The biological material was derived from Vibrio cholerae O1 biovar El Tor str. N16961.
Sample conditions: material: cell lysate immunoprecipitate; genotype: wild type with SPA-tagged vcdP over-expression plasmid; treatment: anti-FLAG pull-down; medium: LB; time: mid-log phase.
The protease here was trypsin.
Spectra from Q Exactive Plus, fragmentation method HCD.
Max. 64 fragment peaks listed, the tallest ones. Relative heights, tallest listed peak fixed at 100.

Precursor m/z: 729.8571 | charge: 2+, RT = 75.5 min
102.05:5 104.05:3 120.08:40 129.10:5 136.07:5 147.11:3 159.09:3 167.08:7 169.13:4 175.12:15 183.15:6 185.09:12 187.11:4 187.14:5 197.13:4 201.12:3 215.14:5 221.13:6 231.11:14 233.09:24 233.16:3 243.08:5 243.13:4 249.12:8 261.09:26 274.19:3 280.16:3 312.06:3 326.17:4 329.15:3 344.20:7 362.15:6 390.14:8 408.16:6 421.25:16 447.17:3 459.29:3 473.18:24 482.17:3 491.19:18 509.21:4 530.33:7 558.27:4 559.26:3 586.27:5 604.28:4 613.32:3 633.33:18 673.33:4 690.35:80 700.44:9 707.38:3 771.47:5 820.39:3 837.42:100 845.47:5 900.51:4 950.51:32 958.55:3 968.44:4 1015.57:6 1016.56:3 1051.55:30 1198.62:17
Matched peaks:
- 175.12: y(1) +R
- 274.19: y(2) +V
- 421.25: y(3) +F
- 633.33: y(5) +PD
- 690.35: y(6) +G
- 837.42: y(7) +F
- 950.51: y(8) +L
- 1051.55: y(9) +T
- 1198.62: y(10) +F
- 261.09: b(2) +EM
- 408.16: b(3) +F
- 509.21: b(4) +T
- 673.33: y(6)-NH3
- 820.39: y(7)-NH3
- 243.08: b(2)-H2O
- 390.14: b(3)-H2O
- 491.19: b(4)-H2O
- 604.28: b(5)-H2O
- 102.05: a(1)
- 233.09: a(2)
- 187.14: int(TL-CO)
- 197.13: int(TL-H2O)
- 215.14: int(TL)
- 221.13: int(FT-CO)
- 231.11: int(FT-H2O)
- 249.12: int(FT)
- 104.05: imm(M)
- 120.08: imm(F)
Ranking: {"EMFTLFGPDFVR": 0.99}
Mods: none; Chemical formula: C69H99N15O18S; Theoretical neutral mass: 1457.7013 Da; Error: -1.1 ppm; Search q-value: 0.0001; Taxon: Vibrio cholerae; Order not shown by the fragments: E1-M2, P8-D9